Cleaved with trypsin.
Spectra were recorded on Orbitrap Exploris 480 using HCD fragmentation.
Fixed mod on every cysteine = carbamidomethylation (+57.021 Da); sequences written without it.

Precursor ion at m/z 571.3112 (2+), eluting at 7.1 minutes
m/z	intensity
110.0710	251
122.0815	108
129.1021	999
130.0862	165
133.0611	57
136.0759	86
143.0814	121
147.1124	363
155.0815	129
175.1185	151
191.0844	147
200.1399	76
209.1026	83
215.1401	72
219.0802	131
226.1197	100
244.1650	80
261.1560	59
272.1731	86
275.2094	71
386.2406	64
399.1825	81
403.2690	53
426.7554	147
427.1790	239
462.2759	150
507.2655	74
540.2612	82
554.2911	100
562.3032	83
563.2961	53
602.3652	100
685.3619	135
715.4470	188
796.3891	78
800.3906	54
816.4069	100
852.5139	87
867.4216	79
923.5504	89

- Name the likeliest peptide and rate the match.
  SMAHIQAGAKK (0.99)

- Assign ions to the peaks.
  imm H 110.0710
y1-H2O 129.1021
y1-NH3 130.0862
y1 147.1124
a2 191.0844
internal AK 200.1399
internal AH 209.1026
b2 219.0802
y2 275.2094
y4-NH3 386.2406
a4 399.1825
y4 403.2690
y8(2+) 426.7554
b4 427.1790
y9(2+) 462.2759
b5 540.2612
parent-H2O(2+) 562.3032
y6 602.3652
y7 715.4470
b8 796.3891
y8 852.5139
b9 867.4216
y9 923.5504

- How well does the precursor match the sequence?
  The calculated m/z comes out at 571.3110, for an error of +0.4 ppm.

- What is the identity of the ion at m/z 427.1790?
  The m/z 427.1790 peak is b4, meaning the first 4 residues (SMAH), charge 1+.

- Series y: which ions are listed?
  y1, y2, y4, y6, y7, y8 and y9.

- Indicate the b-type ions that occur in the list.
  b2, b4, b5, b8 and b9.